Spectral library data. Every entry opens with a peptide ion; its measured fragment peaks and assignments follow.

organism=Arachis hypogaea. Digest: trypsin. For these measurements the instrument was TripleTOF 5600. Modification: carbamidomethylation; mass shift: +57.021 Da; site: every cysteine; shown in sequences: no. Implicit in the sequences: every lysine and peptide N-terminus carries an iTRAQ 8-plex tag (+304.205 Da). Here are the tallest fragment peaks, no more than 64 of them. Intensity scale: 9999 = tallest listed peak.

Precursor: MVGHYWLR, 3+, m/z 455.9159
110.071(9999) H immonium
130.064(1136)
132.077(705)
136.075(2817) Y immonium
138.035(1094)
141.095(1683)
143.101(2311)
145.104(1654)
147.107(1511)
156.111(823)
158.090(1177) y(1)-NH3
159.092(1882) W immonium
161.109(665)
163.112(742)
167.091(1900)
175.118(3449) y(1)
178.061(861)
191.081(1451)
195.088(2529)
201.183(2467)
203.185(667)
219.190(1682)
255.147(819)
271.181(980) y(2)-NH3
272.175(1059)
273.135(1099)
288.202(1225) y(2)
301.130(712)
304.221(863)
305.207(5798)
305.221(1055)
322.164(900)
350.148(1211)
350.163(548)
358.142(821)
358.161(1134)
376.283(623)
404.276(5239)
408.254(1722) a(1)
436.242(4397)
436.258(5317) b(1)
451.313(2191)
451.329(509)
474.277(3095) y(3)
503.347(2198)
507.332(712) a(2)
517.366(654)
522.357(1017)
535.312(1173)
535.330(818) b(2)
592.329(1916) b(3)
592.358(1136)
602.430(511)
603.415(583)
620.315(580) y(4)-NH3
631.411(781)
637.312(1023)
637.335(4250) y(4)
637.367(2575)
729.390(544)
729.403(601) b(4)
731.466(1036)
774.422(627)
831.444(859)
Confidence: 0.99

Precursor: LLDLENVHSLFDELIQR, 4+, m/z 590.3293
102.053(1413) E immonium
110.071(5244) H immonium
141.089(1267)
143.102(1977)
145.103(1344)
147.112(1413)
153.107(2137)
175.116(2263) y(1)
175.126(1421)
183.148(1539)
186.120(1267)
201.115(1699)
201.128(1692)
201.179(1413)
215.128(1678)
219.196(1557)
225.097(1706) internal HS
229.120(1553) internal LD
242.149(1267) internal IQ
255.093(1261)
259.099(1977)
286.158(3112)
303.166(1312)
303.182(2593) y(2)
304.222(1413)
305.204(1699)
342.211(1291)
358.162(1817) internal DLE
390.301(1846) a(1)
416.253(2124)
416.268(2563) y(3)
417.262(2134)
418.280(7265)
418.299(9999) b(1)
451.319(2976)
529.331(1560)
530.352(1413)
531.380(2695) b(2)
538.351(1991)
600.282(1581)
620.346(1258)
640.382(2544) y(5)-H2O
646.399(5961) b(3)
646.443(1267)
654.373(1256) b(9)-H2O²⁺
658.401(1706) y(5)
659.392(1539)
680.339(1709)
696.413(2282)
709.390(1726)
711.403(1189) b(10)-NH3²⁺
773.415(2807) y(6)
888.534(1625) b(5)
922.490(2293)
1002.527(1305)
1033.591(1982)
1101.649(3325) b(7)
1120.565(1992)
1120.603(3115) y(9)
1120.652(1406)
1121.636(1413)
1257.657(3383) y(10)
1257.716(1539)
1700.909(1949) b(12)
Confidence: 0.99

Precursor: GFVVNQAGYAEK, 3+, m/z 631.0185
110.070(4079)
136.073(4521) Y immonium
138.036(5082)
140.045(2080)
141.092(2257)
141.103(1842)
143.098(2112)
145.109(2257)
147.109(1689)
159.102(2119)
160.086(1683)
163.110(2149)
173.127(1582)
184.059(1544)
187.098(1544)
201.183(8173)
203.178(2661)
205.189(1598)
215.122(2004)
219.188(4370)
219.202(2673)
221.194(1966)
229.128(1535)
270.142(3645)
283.123(2257)
283.139(2680)
301.136(1821)
302.149(2112)
305.211(2680) intact tag
323.221(2470)
361.175(1339)
362.243(1263)
363.223(1157)
370.154(2389)
370.177(1122)
404.287(1669)
434.255(1251)
451.294(2303)
451.320(9999) y(1)
475.325(1100)
481.304(1689) a(2)
509.300(5097) b(2)
540.271(1570)
546.289(1391)
550.389(3657)
551.364(1994)
580.339(1565)
600.347(1424)
608.354(2693)
608.382(2427) b(3)
619.401(1290)
623.354(1122)
651.399(1115) y(3)
653.398(2103)
707.419(1442)
707.451(1406) b(4)
758.433(4235)
759.451(2810)
821.465(1229)
871.474(1406) y(5)
959.552(1267)
1077.600(1390) b(8)
1089.585(1254)
1260.767(1338)
Confidence: 0.99

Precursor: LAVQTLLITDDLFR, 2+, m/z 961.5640
136.076(1766)
141.099(1931)
143.101(3215)
160.087(3878)
162.091(1766)
172.108(1773)
173.109(2091)
175.119(4923) y(1)
190.116(3697)
201.186(2584)
219.190(3550)
230.119(1591)
255.086(1923)
259.095(4022)
272.173(1845)
305.210(3556) intact tag
326.171(1586)
356.247(1425)
369.210(1835)
390.298(1283) a(1)
404.278(1444)
418.291(9999) b(1)
418.313(2091)
435.271(5321) y(3)
451.313(4025)
473.164(3042)
489.328(3056) b(2)
489.359(1594)
548.369(1327)
550.300(5193) y(4)
575.270(1328)
588.398(4065) b(3)
641.315(1471)
685.335(6005)
716.437(2285)
716.472(1801) b(4)
720.374(1434)
731.326(1270)
758.370(1363)
766.367(2365) y(6)
766.422(1799)
799.502(1591) b(5)-H2O
821.425(2167)
866.442(2055)
879.469(3074) y(7)
884.460(1557)
979.520(1481)
992.531(2716) y(8)
1043.686(2081) b(7)
1061.592(1513)
1076.457(1438)
1105.626(1985) y(9)
1177.562(1566)
1189.652(1574) y(10)-NH3
1191.589(1251)
1206.657(2927)
1206.688(2599) y(10)
1234.640(1510)
1334.722(4678) y(11)
1334.766(2431)
1359.662(1597)
1361.675(1626)
1433.809(3206) y(12)
1487.833(1608) b(11)
Confidence: 0.99